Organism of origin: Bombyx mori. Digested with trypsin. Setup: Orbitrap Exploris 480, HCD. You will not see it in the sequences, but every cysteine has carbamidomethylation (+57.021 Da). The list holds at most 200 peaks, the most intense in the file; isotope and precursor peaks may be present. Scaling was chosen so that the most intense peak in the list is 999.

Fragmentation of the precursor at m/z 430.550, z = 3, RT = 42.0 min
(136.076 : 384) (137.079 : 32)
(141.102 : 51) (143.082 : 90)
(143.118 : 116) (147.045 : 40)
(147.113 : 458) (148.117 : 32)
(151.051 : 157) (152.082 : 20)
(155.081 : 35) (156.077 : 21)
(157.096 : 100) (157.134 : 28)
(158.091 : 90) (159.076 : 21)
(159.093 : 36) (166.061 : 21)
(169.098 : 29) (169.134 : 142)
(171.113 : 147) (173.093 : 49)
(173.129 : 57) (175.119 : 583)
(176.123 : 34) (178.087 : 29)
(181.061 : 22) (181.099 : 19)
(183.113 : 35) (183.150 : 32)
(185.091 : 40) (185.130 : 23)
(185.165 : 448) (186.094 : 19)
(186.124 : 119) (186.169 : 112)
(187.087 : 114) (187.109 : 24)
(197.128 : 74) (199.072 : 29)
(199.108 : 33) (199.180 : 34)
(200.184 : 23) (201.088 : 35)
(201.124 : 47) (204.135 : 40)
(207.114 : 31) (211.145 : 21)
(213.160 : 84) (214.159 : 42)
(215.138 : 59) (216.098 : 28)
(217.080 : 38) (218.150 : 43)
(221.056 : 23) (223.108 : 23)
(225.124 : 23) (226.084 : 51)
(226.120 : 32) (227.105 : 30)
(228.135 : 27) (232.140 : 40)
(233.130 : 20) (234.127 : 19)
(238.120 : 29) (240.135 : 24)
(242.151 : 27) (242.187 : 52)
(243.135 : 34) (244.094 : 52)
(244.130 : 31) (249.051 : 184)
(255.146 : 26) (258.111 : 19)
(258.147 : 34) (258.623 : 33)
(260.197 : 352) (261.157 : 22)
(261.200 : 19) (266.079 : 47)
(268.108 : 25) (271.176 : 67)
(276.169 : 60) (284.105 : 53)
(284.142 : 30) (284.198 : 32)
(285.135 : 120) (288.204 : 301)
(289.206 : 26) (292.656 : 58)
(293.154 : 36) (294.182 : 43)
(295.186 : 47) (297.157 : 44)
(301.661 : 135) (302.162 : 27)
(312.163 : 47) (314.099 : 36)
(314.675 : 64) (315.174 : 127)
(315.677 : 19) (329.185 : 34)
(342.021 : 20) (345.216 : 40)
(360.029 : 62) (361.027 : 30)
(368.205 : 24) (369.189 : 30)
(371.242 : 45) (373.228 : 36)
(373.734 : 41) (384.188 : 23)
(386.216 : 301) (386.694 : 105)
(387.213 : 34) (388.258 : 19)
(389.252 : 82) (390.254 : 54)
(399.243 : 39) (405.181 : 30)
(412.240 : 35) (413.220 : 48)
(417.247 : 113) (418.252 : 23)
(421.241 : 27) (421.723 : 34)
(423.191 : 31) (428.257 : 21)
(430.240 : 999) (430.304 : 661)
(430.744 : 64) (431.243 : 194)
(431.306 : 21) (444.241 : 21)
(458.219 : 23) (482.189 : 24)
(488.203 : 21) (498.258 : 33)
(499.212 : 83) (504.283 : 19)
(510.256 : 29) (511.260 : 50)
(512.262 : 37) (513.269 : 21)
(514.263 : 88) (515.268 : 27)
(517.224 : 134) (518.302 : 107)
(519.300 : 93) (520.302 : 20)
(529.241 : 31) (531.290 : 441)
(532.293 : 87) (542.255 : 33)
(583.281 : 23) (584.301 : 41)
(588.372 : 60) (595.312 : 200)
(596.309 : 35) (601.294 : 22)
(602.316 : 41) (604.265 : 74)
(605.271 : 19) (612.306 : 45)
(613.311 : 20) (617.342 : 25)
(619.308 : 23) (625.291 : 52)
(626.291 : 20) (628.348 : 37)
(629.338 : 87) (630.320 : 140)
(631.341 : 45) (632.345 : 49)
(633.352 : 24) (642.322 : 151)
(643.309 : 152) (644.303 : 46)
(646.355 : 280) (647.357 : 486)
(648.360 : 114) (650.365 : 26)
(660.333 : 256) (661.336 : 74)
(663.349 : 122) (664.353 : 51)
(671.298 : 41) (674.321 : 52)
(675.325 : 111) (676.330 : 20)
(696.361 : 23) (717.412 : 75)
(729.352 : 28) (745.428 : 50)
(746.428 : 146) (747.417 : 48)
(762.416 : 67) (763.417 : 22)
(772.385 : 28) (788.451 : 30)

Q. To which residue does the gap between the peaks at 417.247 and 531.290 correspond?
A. Between the peaks lies a gap of 114.043, matching asparagine (N), for which the residue mass is 114.043.

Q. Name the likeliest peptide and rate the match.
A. GKEDSLENEIR [secure, 99%]

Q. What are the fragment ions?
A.
  158.091 y1-NH3
  169.098 b2-NH3
  175.119 y1
  176.123 y1 13C
  186.124 b2
  271.176 y2-NH3
  288.204 y2
  289.206 y2 13C
  297.157 b3-H2O
  387.213 y6²⁺
  417.247 y3
  418.252 y3 13C
  421.723 y7-H2O²⁺
  499.212 b5-H2O
  514.263 y4-NH3
  515.268 y4-NH3 13C
  517.224 b5
  531.290 y4
  532.293 y4 13C
  612.306 b6-H2O
  613.311 b6-H2O 13C
  642.322 y5-H2O
  643.309 y5-NH3
  660.333 y5
  661.336 y5 13C